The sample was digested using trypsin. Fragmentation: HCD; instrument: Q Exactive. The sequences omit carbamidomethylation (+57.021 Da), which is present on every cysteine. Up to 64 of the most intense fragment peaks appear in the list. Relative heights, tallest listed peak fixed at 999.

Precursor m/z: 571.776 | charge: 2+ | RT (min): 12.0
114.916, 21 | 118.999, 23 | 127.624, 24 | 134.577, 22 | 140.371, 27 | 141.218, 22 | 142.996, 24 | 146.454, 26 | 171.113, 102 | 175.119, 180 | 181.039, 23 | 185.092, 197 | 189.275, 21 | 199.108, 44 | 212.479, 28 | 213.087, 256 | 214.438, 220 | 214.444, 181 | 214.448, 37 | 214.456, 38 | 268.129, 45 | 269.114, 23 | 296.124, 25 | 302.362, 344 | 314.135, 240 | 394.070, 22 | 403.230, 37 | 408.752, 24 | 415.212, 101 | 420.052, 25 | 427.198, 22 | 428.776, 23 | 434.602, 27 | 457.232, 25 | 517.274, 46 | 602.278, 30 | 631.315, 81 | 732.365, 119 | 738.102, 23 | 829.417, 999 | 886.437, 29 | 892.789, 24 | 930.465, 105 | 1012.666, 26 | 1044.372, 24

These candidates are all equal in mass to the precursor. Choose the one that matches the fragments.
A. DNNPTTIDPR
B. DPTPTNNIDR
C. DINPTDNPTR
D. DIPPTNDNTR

Select B (DPTPTNNIDR). Tally of matched b and y ions: 2 for A, 10 for B, 2 for C and 1 for D.

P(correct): 0.99
Labelled peaks: {"y7": 829.417, "b2": 213.087, "b3": 314.135, "a2": 185.092, "y1": 175.119, "y6": 732.365, "y8": 930.465, "internal-PT-CO": 171.113, "y7 2+": 415.212, "y5": 631.315, "y4": 517.274, "internal-PT": 199.108, "y3": 403.230, "b3-H2O": 296.124}